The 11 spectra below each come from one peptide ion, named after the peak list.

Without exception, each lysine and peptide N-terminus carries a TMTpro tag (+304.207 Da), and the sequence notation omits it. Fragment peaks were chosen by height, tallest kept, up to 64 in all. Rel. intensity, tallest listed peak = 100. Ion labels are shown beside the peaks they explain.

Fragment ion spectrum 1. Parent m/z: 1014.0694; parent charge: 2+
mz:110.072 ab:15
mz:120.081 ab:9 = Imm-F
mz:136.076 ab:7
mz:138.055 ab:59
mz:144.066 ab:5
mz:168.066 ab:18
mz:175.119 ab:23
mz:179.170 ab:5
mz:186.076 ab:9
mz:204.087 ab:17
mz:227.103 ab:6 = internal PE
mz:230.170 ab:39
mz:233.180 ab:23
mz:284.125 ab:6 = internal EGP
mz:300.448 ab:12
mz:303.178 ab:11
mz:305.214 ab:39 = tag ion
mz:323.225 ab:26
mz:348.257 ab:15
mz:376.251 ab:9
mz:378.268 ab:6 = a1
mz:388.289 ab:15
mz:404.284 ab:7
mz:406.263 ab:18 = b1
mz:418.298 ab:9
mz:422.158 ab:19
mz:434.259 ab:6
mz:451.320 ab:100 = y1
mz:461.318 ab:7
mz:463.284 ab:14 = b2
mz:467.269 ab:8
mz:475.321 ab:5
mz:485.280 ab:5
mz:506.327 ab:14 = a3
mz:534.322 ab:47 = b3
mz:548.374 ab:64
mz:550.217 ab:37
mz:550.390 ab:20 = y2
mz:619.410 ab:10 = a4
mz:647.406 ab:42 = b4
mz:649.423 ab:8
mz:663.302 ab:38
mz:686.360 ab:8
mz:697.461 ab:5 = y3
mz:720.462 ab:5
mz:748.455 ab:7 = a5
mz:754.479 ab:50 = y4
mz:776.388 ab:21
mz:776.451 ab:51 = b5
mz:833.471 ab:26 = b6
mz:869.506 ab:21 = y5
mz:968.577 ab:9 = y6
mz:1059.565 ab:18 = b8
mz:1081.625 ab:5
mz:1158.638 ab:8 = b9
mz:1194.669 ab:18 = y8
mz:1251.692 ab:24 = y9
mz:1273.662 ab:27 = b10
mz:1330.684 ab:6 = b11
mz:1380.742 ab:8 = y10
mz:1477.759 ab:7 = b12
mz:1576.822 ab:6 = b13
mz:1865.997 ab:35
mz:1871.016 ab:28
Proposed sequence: TGALEGPEVDGFVK [very strong]
Mods: only the fixed ones
Share of listed intensity explained: 50%
Source protein: Secretagogin (SCGN, O76038)
Position in protein: 214-227
Neutral mass: 2026.124 Da
Residues the ladder does not order: P7-E8

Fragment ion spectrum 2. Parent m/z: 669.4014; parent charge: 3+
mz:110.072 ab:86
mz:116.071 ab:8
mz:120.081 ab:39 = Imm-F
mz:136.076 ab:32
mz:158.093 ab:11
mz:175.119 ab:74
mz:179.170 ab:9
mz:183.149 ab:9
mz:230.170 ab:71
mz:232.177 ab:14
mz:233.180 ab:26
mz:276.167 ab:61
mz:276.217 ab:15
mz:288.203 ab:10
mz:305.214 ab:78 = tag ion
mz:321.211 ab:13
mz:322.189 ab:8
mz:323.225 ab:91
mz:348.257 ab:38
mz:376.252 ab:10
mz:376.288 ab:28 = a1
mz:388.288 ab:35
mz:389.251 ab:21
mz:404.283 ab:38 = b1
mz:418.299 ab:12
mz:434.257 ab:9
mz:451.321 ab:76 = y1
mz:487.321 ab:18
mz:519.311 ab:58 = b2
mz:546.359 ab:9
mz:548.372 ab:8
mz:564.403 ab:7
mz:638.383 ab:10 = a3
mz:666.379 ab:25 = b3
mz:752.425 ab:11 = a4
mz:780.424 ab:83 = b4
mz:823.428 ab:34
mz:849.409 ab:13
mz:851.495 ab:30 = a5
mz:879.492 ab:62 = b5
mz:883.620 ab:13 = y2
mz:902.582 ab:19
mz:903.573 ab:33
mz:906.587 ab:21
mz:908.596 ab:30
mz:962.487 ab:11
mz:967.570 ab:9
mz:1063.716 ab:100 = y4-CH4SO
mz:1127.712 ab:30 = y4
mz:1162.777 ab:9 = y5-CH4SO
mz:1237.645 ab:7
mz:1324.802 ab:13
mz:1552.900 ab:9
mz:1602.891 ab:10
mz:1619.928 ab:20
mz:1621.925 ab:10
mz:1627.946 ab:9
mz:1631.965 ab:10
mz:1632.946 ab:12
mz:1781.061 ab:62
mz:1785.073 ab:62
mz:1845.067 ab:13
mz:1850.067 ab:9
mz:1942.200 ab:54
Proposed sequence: VDFNVPM(ox)KK [very strong]
Mods: oxidation on M7
Share of listed intensity explained: 37%
Source protein: Phosphoglycerate kinase 2 (PGK2, P07205)
Position in protein: 23-31
Neutral mass: 2005.182 Da
Residues the ladder does not order: P6-M7

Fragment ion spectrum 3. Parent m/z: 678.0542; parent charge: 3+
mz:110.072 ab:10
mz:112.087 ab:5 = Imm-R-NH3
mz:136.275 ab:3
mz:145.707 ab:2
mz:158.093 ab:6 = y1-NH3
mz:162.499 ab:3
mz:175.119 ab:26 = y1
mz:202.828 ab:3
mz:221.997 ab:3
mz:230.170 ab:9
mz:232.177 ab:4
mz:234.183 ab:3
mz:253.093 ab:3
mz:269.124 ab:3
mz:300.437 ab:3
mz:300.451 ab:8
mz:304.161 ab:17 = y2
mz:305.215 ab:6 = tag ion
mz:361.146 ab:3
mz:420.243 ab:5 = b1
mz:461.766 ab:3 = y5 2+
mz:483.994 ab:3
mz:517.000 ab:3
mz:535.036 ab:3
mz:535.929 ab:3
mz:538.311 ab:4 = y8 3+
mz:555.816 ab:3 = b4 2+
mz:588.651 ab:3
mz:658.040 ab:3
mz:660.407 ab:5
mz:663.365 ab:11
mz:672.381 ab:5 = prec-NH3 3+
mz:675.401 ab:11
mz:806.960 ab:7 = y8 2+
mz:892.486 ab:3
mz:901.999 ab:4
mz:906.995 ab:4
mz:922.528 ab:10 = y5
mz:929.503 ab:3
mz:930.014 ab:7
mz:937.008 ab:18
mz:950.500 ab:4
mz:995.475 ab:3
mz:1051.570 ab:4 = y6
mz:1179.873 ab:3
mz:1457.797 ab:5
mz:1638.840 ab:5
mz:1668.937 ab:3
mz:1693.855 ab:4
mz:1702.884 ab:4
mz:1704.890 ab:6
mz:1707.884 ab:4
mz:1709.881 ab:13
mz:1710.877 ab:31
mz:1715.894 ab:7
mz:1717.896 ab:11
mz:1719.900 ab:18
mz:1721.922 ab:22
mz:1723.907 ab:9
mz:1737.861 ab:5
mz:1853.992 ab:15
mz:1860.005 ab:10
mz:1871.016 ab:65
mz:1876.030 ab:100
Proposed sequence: DKEEGKEER [strong]
Mods: only the fixed ones
Share of listed intensity explained: 17%
Source protein: Rab-like protein 6 (RABL6, Q3YEC7)
Position in protein: 680-688
Neutral mass: 2031.141 Da
Residues the ladder does not order: K2-E3, G5-E7

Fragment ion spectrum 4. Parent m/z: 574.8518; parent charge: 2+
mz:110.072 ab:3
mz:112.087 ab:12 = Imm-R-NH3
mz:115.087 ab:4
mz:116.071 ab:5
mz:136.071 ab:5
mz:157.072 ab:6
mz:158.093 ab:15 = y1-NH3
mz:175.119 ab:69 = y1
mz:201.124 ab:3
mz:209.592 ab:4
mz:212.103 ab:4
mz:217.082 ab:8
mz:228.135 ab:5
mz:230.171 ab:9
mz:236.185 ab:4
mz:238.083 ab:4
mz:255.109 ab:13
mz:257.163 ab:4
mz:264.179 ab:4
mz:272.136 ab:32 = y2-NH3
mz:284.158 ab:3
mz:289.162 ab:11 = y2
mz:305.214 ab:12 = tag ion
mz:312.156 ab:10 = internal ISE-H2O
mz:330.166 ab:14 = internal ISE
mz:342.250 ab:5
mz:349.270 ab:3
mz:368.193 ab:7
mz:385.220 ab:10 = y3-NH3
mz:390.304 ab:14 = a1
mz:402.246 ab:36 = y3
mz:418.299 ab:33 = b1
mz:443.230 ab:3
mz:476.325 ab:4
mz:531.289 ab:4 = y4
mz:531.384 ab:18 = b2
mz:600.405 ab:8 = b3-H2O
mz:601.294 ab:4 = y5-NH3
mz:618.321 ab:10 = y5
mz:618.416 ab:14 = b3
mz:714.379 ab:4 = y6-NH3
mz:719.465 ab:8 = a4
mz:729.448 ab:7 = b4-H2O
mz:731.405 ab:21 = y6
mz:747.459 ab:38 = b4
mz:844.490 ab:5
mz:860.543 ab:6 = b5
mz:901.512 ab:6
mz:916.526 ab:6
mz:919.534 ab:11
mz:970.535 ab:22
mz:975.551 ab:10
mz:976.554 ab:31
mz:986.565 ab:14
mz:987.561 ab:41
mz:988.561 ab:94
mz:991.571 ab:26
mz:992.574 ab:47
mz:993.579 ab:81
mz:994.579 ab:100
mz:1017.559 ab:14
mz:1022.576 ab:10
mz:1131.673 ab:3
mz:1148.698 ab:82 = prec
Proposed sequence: IISEINR [very strong]
Mods: only the fixed ones
Share of listed intensity explained: 44%
Source protein: EMILIN-1 (EMILIN1, Q9Y6C2)
Position in protein: 685-691
Neutral mass: 1147.689 Da
Residues the ladder does not order: none

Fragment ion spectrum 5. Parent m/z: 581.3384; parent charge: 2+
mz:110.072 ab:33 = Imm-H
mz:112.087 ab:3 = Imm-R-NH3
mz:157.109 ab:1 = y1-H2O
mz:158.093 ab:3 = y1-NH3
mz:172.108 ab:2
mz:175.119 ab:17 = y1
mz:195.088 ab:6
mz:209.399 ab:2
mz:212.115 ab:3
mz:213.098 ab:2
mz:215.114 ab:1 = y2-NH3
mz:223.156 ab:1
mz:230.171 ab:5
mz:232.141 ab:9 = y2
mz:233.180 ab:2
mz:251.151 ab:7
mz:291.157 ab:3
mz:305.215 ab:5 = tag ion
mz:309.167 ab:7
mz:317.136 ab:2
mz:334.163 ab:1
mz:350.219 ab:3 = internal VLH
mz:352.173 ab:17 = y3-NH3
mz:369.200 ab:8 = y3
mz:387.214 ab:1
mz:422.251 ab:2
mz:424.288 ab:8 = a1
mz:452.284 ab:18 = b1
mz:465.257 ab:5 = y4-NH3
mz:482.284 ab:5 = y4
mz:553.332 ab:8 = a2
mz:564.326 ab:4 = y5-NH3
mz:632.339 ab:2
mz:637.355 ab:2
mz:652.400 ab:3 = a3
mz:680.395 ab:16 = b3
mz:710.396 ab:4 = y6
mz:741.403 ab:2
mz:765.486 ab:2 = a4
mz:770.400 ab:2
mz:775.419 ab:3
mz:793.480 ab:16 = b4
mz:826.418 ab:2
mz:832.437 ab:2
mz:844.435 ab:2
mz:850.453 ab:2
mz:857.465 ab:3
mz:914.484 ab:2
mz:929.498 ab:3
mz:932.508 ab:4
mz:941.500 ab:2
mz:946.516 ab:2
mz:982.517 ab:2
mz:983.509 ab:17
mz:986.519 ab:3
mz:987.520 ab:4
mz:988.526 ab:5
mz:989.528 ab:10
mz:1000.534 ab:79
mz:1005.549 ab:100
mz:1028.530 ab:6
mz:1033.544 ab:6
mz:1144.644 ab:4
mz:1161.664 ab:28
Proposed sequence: FEVLHGR [very strong]
Mods: only the fixed ones
Share of listed intensity explained: 35%
Source protein: Titin (TTN, Q8WZ42)
Position in protein: 916-922
Neutral mass: 1160.662 Da
Residues the ladder does not order: E2-V3

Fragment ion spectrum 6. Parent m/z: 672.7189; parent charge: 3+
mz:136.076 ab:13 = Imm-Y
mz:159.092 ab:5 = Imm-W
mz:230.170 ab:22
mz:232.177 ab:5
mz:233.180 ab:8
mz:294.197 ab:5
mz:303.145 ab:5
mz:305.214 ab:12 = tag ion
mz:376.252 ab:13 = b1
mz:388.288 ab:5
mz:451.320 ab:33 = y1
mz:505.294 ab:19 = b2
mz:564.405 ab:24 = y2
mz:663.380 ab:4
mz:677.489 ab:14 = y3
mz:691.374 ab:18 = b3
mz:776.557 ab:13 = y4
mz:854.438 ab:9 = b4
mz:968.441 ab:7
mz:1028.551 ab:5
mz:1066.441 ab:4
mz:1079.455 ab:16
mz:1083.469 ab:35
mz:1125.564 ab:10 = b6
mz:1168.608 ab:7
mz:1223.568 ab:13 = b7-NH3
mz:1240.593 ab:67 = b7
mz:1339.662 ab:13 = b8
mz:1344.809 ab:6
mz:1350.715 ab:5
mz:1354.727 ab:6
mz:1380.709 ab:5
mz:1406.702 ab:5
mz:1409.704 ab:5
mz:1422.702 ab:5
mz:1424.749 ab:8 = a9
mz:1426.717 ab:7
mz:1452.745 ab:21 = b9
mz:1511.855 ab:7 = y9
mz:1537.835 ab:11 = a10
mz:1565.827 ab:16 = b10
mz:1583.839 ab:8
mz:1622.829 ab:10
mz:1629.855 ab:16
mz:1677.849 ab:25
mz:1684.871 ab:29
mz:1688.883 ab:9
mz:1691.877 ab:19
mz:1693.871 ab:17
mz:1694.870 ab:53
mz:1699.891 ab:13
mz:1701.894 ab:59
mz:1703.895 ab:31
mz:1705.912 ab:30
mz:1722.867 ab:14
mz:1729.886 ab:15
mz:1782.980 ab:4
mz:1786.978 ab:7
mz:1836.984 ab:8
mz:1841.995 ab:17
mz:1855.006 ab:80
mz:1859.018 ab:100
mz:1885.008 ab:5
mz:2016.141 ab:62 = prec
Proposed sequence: AEWYRDDVLLK [very strong]
Mods: only the fixed ones
Share of listed intensity explained: 35%
Source protein: Myomesin-2 (MYOM2, P54296)
Position in protein: 314-324
Neutral mass: 2015.135 Da
Residues the ladder does not order: R5-D6

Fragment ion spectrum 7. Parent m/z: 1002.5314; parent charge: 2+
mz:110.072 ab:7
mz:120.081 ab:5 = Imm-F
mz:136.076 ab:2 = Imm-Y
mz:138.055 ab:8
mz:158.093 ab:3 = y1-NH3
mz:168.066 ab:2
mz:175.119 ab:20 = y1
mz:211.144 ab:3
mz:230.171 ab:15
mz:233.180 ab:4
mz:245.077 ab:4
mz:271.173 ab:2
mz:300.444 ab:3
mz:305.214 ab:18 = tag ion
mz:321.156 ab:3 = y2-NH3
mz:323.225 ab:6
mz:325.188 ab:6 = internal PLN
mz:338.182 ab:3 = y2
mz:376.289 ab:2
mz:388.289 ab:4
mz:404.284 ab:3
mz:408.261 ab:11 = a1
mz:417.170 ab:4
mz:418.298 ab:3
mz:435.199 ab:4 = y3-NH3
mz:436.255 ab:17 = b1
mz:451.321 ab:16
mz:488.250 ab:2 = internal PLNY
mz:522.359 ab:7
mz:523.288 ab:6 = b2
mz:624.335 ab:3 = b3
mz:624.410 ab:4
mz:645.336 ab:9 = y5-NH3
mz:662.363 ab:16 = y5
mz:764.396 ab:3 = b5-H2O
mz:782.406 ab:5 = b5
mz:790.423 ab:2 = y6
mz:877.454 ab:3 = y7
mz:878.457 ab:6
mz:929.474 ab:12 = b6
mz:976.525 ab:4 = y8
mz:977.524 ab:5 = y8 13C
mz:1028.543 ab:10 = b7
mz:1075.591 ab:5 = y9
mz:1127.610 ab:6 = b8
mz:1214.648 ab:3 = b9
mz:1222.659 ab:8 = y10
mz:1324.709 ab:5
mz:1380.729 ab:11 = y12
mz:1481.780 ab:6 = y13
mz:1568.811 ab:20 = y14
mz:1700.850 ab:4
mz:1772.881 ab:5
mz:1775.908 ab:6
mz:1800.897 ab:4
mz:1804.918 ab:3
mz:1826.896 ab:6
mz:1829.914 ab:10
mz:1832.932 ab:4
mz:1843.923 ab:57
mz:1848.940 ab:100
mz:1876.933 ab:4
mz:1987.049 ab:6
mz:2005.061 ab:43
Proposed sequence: MSTGTFVVSQPLNYR [very strong]
Mods: only the fixed ones
Share of listed intensity explained: 39%
Source protein: 4-trimethylaminobutyraldehyde dehydrogenase (ALDH9A1, P49189)
Position in protein: 1-15
Neutral mass: 2003.048 Da
Residues the ladder does not order: G4-T5, P11-N13

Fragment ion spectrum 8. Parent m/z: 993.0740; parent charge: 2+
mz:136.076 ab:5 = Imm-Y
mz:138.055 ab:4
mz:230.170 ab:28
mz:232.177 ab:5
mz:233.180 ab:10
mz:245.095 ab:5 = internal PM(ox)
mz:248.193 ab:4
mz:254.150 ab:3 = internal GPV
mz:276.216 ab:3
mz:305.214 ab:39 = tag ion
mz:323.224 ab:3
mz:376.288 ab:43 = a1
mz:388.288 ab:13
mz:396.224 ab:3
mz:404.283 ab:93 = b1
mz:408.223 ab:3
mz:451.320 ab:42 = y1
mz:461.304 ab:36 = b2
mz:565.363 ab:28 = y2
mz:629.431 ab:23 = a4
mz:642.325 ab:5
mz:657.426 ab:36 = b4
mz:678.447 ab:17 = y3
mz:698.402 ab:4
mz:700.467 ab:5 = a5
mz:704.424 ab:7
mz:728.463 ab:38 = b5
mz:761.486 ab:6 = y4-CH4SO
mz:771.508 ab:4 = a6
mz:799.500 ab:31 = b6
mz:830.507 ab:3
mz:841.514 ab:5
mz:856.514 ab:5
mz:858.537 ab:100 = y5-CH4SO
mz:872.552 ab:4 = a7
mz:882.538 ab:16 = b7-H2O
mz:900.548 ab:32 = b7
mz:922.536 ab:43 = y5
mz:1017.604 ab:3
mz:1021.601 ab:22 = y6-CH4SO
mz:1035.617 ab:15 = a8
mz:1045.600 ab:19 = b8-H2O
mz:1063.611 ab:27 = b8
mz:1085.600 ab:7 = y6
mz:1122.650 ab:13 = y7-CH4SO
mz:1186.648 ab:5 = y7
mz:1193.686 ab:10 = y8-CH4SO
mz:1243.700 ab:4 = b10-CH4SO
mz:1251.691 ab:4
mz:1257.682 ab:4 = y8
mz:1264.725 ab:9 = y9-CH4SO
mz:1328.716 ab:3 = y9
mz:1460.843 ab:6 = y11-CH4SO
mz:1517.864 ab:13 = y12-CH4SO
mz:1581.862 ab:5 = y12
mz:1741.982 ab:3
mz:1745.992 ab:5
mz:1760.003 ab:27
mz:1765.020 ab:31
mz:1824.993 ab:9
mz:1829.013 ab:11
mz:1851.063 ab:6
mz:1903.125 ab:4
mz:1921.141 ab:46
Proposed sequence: VGPVAATYPM(ox)LNK [very strong]
Mods: oxidation on M10
Share of listed intensity explained: 76%
Source protein: Inositol-3-phosphate synthase 1 (ISYNA1, Q9NPH2)
Position in protein: 518-530
Neutral mass: 1984.133 Da
Residues the ladder does not order: P3-V4, P9-M10

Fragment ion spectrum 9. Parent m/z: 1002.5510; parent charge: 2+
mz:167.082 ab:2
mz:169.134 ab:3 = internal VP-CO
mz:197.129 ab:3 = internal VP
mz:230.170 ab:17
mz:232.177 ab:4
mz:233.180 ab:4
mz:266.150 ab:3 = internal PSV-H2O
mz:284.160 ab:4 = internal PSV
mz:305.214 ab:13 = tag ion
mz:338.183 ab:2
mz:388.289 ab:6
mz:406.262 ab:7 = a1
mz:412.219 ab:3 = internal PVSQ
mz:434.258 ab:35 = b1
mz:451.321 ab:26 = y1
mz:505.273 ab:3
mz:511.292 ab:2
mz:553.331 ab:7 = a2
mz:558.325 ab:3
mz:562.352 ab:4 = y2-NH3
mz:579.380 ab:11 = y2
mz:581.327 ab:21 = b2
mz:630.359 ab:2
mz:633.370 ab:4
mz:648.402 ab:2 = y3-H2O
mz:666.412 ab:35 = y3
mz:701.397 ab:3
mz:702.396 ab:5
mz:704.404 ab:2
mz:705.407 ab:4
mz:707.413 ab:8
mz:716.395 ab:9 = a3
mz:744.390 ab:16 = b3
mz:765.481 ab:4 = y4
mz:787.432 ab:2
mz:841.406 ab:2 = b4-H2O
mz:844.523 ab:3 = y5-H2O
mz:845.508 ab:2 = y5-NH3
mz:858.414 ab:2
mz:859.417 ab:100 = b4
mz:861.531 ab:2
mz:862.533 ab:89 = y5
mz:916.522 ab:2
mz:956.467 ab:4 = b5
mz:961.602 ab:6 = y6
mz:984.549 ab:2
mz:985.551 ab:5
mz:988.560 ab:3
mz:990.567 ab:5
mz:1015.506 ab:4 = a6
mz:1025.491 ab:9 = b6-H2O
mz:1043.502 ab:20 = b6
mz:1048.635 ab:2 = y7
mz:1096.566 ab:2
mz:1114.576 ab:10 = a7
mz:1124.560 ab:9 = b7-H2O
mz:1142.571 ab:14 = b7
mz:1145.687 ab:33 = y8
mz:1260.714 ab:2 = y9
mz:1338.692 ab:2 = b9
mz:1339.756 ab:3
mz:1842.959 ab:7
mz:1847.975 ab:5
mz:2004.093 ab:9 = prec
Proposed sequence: EFYDPSVPVSQK [very strong]
Mods: only the fixed ones
Share of listed intensity explained: 82%
Source protein: Claudin-5 (CLDN5, O00501)
Position in protein: 146-157
Neutral mass: 2003.087 Da
Residues the ladder does not order: none

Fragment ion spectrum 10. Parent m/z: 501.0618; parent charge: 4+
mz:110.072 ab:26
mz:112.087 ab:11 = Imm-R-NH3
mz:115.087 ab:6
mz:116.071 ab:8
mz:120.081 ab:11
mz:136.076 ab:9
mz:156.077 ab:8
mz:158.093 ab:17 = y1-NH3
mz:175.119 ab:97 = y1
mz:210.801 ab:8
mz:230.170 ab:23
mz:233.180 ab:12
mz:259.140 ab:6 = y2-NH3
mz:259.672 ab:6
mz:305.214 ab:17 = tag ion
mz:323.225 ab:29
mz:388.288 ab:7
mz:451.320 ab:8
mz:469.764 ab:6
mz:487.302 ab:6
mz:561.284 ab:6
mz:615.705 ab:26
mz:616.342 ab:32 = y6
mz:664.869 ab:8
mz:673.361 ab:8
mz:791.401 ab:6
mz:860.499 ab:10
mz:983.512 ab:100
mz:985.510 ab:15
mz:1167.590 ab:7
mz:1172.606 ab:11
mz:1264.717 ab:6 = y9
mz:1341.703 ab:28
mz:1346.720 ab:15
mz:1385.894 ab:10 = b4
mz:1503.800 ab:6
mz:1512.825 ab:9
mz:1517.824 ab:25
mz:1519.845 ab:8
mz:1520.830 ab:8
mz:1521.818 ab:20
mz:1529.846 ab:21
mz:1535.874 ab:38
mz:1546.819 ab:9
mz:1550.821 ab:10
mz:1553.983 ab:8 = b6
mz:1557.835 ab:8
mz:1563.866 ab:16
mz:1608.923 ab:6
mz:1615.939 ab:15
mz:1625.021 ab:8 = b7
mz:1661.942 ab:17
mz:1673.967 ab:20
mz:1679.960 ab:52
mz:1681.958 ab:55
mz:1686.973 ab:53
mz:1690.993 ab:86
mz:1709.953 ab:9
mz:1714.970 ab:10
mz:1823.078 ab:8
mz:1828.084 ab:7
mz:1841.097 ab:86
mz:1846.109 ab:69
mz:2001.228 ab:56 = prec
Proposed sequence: KESKPAATTR [strong]
Mods: only the fixed ones
Share of listed intensity explained: 20%
Source protein: Mitochondrial inner membrane m-AAA protease component AFG3L2 (AFG3L2, Q9Y4W6)
Position in protein: 97-106
Neutral mass: 2000.218 Da
Residues the ladder does not order: E2-K4, P5-A6

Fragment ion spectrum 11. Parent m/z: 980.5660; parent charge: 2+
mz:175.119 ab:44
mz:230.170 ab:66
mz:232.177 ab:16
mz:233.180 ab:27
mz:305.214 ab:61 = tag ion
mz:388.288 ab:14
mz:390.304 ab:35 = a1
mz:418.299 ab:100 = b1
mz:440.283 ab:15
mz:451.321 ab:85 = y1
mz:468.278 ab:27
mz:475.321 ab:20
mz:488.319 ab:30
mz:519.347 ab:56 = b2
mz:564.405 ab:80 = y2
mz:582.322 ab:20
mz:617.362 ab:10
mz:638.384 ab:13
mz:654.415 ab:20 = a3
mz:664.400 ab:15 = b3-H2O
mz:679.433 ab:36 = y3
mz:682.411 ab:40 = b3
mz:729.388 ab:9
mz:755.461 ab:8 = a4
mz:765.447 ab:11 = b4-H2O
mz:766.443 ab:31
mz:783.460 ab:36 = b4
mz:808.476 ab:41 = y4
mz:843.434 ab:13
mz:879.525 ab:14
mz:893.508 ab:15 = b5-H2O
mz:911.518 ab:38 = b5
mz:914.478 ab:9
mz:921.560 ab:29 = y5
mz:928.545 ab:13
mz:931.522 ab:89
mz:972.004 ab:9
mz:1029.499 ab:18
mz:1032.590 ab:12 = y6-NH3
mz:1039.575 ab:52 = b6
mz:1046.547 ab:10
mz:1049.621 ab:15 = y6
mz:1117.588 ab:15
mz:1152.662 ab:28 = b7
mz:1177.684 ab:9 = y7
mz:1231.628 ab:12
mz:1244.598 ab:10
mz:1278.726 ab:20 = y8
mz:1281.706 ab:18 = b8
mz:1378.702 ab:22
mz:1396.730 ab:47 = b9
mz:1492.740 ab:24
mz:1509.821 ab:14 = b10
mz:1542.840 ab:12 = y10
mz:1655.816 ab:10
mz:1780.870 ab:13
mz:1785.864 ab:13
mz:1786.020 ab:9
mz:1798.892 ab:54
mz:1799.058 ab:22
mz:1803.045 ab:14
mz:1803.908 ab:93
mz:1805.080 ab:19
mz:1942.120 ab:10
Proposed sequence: LTYTQQLEDLK [very strong]
Mods: only the fixed ones
Share of listed intensity explained: 52%
Source protein: Myosin-7 (MYH7, P12883)
Position in protein: 1306-1316
Neutral mass: 1959.117 Da
Residues the ladder does not order: none

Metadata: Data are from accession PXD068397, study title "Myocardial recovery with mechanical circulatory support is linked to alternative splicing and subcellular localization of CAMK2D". The origin of the sample is Homo sapiens. The proteins had been digested by trypsin. Data were collected on Q Exactive HF-X. Where isotope peaks gave a fragment's charge, it was converted to its singly charged m/z.